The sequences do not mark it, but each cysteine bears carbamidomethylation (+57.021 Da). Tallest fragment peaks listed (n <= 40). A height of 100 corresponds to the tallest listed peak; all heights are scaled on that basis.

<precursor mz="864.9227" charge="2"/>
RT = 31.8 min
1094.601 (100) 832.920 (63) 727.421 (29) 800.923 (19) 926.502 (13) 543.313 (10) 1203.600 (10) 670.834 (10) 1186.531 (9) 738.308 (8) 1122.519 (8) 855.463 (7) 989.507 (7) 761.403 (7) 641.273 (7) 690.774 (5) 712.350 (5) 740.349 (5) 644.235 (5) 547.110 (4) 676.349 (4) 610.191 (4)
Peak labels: y5 at 543.313, y7 at 761.403, y9 at 989.507, y11 at 1203.600, y12^2+ at 670.834, b6 at 641.273, b7 at 740.349, b11 at 1186.531, b7-64 at 676.349, a7 at 712.350, p-64^2+ at 832.920
Rank 1: AAVM(ox)HDVLDAM(ox)PEGIK
Chance of being right: 90%
Competing matches: nothing close
Modifications: oxidation on M4 and oxidation on M11 | Theoretical neutral mass: 1727.8222 Da | Bonds covered: 6 of 15 | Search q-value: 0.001 | Stretches of unproven order: A1-M4, L8-D9, A10-M11, P12-K16

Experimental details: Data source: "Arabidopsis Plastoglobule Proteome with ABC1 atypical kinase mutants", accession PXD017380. In terms of species, the sample is from Arabidopsis thaliana. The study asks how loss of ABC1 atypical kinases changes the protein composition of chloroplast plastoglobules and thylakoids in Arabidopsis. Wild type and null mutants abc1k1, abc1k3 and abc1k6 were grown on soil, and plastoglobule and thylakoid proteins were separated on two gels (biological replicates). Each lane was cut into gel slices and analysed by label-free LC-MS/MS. Sample details: strain: Col-0; time: 2.5 weeks growth; medium: soil, 16 hour photoperiod. Enzyme: trypsin. Acquisition was done on Q Exactive.